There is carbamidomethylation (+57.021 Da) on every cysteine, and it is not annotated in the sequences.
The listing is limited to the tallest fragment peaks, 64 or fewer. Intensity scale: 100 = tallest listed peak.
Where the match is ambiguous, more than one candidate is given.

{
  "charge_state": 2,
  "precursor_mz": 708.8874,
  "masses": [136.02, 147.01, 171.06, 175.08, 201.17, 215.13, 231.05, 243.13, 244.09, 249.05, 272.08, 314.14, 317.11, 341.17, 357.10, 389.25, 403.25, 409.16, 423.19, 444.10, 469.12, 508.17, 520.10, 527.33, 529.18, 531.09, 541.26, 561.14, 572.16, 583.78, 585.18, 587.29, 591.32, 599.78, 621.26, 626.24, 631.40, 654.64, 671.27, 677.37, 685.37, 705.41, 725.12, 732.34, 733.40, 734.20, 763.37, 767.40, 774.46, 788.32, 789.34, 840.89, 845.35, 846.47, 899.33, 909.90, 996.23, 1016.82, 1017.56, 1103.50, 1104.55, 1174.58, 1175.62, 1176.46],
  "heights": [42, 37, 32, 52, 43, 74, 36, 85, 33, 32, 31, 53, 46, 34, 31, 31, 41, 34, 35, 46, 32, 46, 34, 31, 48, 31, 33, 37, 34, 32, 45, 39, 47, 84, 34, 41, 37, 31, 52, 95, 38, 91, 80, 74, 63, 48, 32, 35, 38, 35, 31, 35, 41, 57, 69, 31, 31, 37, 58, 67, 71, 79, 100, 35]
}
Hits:
1) IEASGNITLETIR [99%]
PTMs: none | Theoretical neutral mass: 1415.7620 Da | Error: -1.2 ppm | Intensity explained: 23% | From protein: Probable nicotinate-nucleotide pyrophosphorylase [carboxylating] (Tery_4352, Q10WN0) | Location: 245-257 | Species: Trichodesmium erythraeum
Peaks accounted for: 175.08 = y1, 215.13 = a2, 243.13 = b2, 314.14 = b3, 389.25 = y3, 423.19 = y7(2+), 572.16 = b6, 631.40 = y5, 685.37 = b7, 732.34 = y6, 845.35 = y7, 1103.50 = y10, 1174.58 = y11

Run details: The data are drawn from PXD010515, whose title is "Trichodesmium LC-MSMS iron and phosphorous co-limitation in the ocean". This one is from Trichodesmium erythraeum IMS101. Sample conditions: strain: IMS101. The digest was prepared with trypsin. Note that the instrument was Orbitrap Fusion. Fragment tolerance: 0.5 m/z.